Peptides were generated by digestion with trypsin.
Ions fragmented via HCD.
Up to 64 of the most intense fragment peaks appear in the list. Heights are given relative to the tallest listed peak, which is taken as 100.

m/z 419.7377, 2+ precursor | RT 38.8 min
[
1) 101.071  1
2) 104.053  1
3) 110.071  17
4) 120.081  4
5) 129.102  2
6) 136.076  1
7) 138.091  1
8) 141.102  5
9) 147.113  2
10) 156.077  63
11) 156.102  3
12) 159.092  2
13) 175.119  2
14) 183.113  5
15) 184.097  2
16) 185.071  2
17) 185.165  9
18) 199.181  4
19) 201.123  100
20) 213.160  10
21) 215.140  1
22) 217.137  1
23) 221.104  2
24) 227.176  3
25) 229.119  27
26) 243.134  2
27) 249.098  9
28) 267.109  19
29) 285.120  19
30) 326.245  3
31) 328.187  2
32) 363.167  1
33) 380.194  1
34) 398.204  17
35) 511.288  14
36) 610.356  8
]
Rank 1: DLVILEH
Assignment confidence: 98%
Alternatives: nothing close
Modifications: none
Bonds covered: 5 of 6
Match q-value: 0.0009
Peptide ends: one end was not made by the enzyme
Order taken from the database: D1-L2
Interpreted peaks:
[
1) 101.071  1 (unassigned)
2) 104.053  1 (unassigned)
3) 110.071  17 (Imm-H)
4) 120.081  4 (unassigned)
5) 129.102  2 (unassigned)
6) 136.076  1 (unassigned)
7) 138.091  1 (unassigned)
8) 141.102  5 (unassigned)
9) 147.113  2 (unassigned)
10) 156.077  63 (y1)
11) 156.102  3 (unassigned)
12) 159.092  2 (unassigned)
13) 175.119  2 (unassigned)
14) 183.113  5 (unassigned)
15) 184.097  2 (unassigned)
16) 185.071  2 (unassigned)
17) 185.165  9 (int(LV-CO))
18) 199.181  4 (int(IL-CO))
19) 201.123  100 (a2)
20) 213.160  10 (int(LV))
21) 215.140  1 (int(LE-CO))
22) 217.137  1 (unassigned)
23) 221.104  2 (unassigned)
24) 227.176  3 (int(IL))
25) 229.119  27 (b2)
26) 243.134  2 (int(LE))
27) 249.098  9 (unassigned)
28) 267.109  19 (y2-H2O)
29) 285.120  19 (y2)
30) 326.245  3 (int(LVI))
31) 328.187  2 (b3)
32) 363.167  1 (unassigned)
33) 380.194  1 (y3-H2O)
34) 398.204  17 (y3)
35) 511.288  14 (y4)
36) 610.356  8 (y5)
]